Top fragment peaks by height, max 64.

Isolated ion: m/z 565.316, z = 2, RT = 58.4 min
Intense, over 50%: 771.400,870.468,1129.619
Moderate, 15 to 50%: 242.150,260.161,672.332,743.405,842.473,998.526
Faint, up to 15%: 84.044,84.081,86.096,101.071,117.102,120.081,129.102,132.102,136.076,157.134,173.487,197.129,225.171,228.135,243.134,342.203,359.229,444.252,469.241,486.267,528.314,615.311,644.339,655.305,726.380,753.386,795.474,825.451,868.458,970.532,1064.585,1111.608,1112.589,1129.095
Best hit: RITDEGVVQI
Confidence: firm, 99%
Modified residues: none; Elemental formula: C48H84N14O17; Theoretical neutral mass: 1128.6139 Da; Share of listed intensity explained: 92%; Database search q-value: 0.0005; Taxon: Homo sapiens; Order not fixed by the main ion series: R1-D4
Peaks accounted for:
84.044	imm. E-H2O
86.096	imm. L/I
101.071	imm. Q
132.102	y1
228.135	VQ internal
242.150	y2-H2O
243.134	y2-NH3
260.161	y2
342.203	y3-NH3
359.229	y3
469.241	b4-NH3
486.267	b4
615.311	b5
644.339	a6
655.305	b6-NH3
672.332	b6
743.405	a7
753.386	b7-H2O
771.400	b7
842.473	a8
870.468	b8
970.532	a9
998.526	b9
1129.619	precursor

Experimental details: The sample was taken from Homo sapiens. Sample conditions: run type: fraction series; strain: SK-N-MC expressing HLA-A*02:01; material: cells; health: Ewing sarcoma; treatment: untreated; extract: HLA class I peptides (bb7.2 immunoprecipitation); fraction: 9. The spectra come from peptides that were not subjected to protease digestion. Recorded on Orbitrap Fusion.